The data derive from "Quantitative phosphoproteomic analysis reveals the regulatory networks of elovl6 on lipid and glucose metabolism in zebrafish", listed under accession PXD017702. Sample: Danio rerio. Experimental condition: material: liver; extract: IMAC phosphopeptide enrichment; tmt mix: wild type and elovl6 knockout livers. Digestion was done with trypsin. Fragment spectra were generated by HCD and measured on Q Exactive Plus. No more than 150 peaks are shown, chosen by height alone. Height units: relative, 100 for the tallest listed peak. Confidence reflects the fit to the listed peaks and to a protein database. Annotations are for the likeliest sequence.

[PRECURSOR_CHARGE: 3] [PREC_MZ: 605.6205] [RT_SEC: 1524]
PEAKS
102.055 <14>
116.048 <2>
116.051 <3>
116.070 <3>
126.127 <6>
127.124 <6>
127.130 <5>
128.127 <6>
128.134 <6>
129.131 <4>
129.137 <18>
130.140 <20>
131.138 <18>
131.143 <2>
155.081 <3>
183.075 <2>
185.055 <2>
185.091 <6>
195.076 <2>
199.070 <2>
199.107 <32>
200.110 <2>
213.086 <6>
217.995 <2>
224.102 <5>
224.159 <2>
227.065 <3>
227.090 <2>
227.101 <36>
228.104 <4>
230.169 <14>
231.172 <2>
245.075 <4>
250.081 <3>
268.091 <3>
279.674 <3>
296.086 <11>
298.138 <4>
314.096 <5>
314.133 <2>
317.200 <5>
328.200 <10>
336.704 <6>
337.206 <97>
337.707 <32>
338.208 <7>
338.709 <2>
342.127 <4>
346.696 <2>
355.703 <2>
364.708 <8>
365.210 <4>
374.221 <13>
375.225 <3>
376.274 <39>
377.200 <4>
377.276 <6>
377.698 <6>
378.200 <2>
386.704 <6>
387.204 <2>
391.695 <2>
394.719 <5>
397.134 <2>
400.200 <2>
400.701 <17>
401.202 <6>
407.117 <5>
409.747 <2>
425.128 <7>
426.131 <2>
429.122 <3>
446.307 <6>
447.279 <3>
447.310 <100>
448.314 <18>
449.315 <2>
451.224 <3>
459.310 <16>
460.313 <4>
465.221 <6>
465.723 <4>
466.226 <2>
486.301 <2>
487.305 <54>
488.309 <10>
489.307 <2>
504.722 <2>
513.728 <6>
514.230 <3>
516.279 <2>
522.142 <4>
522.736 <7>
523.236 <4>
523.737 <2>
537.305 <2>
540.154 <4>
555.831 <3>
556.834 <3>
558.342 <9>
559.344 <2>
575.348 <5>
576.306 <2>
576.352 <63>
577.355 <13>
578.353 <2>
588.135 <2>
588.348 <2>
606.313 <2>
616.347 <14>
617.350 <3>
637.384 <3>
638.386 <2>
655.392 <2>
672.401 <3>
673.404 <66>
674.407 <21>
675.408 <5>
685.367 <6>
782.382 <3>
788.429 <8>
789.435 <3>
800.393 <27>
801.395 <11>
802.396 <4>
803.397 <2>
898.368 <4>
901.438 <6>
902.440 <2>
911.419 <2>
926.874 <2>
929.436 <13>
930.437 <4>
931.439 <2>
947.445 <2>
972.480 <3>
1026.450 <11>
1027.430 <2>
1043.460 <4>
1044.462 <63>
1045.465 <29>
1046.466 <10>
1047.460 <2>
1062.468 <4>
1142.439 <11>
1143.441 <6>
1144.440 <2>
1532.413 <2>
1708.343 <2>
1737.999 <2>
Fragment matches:
376.274  y1
447.310  y2
224.159  y2++
576.352  y3
673.404  y4
337.206  y4++
788.429  y5
394.719  y5++
317.200  b1
374.221  b2
487.305  b3
616.347  b4
898.368  b6
1142.439  b8
558.342  y3-H2O
279.674  y3-H2O++
655.392  y4-H2O
328.200  y4-H2O++
685.367  b5-H3PO4
800.393  b6-H3PO4
929.436  b7-H3PO4
1044.462  b8-H3PO4
459.310  a3
588.348  a4
185.091  DP-CO internal
199.107  PE-CO internal
213.086  DP internal
227.065  DE-H2O internal
227.101  PE internal
245.075  DE internal
298.138  PEA internal
342.127  EDP internal
102.055  imm E
230.169  whole tag
126.127  reporter ion
127.124  reporter ion
127.130  reporter ion
128.127  reporter ion
128.134  reporter ion
129.131  reporter ion
129.137  reporter ion
130.140  reporter ion
131.138  reporter ion
131.143  reporter ion
200.110  PE-CO internal 13C
228.104  PE internal 13C
231.172  whole tag 13C
337.707  y4++ 13C
338.208  y4++ 13C2
338.709  y4++ 13C3
375.225  b2 13C
377.276  y1 13C
448.314  y2 13C
449.315  y2 13C2
460.313  a3 13C
488.309  b3 13C
489.307  b3 13C2
559.344  y3-H2O 13C
577.355  y3 13C
578.353  y3 13C2
617.350  b4 13C
674.407  y4 13C
675.408  y4 13C2
789.435  y5 13C
801.395  b6-H3PO4 13C
802.396  b6-H3PO4 13C2
803.397  b6-H3PO4 13C3
930.437  b7-H3PO4 13C
931.439  b7-H3PO4 13C2
1045.465  b8-H3PO4 13C
1046.466  b8-H3PO4 13C2
1047.460  b8-H3PO4 13C3
1143.441  b8 13C
1144.440  b8 13C2
Candidates, best first:
* [+229.1629]-SGIES[+79.9663]DEDPEAK[+229.1629]	high, 99%
Modifications: a TMT 6/10/11-plex tag on the N-terminus, phosphorylation on S5 and a TMT 6/10/11-plex tag on K12
Elemental formula: C67[13C]8H122N15[15N]2O32P
Theoretical neutral mass: 1813.8389 Da
Share of listed intensity explained: 80%
Bond coverage: 10 of 11
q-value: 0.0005
Protein: Myosin-9 isoform X1 (myh9b, A0AC58J082)
Residues: 1940-1951
Species: Danio rerio
Measured neutral mass: 1813.840 Da
Residues the ladder does not order: S5-D6